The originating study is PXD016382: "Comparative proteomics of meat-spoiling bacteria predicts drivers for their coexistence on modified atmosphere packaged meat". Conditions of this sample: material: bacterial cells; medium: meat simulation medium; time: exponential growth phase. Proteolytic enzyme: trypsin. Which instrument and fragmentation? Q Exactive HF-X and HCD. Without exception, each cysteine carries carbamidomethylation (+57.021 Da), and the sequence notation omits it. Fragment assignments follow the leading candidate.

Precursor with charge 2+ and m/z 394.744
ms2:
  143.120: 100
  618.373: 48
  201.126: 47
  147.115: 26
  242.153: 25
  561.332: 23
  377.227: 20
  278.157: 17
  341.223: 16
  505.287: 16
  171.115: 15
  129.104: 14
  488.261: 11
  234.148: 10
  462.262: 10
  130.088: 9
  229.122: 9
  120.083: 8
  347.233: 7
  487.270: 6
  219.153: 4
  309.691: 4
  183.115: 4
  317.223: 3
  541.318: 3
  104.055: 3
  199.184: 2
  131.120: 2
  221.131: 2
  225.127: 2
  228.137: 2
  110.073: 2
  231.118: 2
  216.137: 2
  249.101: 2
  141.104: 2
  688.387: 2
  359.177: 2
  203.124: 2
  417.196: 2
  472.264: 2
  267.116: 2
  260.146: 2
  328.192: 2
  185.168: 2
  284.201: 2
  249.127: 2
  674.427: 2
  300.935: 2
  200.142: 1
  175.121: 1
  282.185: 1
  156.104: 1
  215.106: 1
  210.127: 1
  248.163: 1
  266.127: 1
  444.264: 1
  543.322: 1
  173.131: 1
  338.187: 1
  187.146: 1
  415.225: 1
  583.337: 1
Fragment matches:
* 147.115 = y1 +K
* 278.157 = y2 +M
* 377.227 = y3 +V
* 505.287 = y4 +Q
* 618.373 = y5 +I
* 309.691 = y5^2+
* 171.115 = b2 +GI
* 284.201 = b3 +I
* 129.104 = y1-H2O
* 130.088 = y1-NH3
* 260.146 = y2-H2O
* 488.261 = y4-NH3
* 143.120 = a2
* 200.142 = int. QV-CO
* 203.124 = int. VM-CO
* 228.137 = int. QV
* 231.118 = int. VM
* 242.153 = int. IQ
* 341.223 = int. IQV
* 359.177 = int. QVM
* 472.264 = int. IQVM
* 104.055 = immonium M
Top hit: GIIQVMK - 95%
Modified residues: none; Share of listed intensity explained: 65%; Backbone bonds with an ion: 5 of 6; Measured neutral mass: 787.473 Da; Order not fixed by the main ion series: G1-I2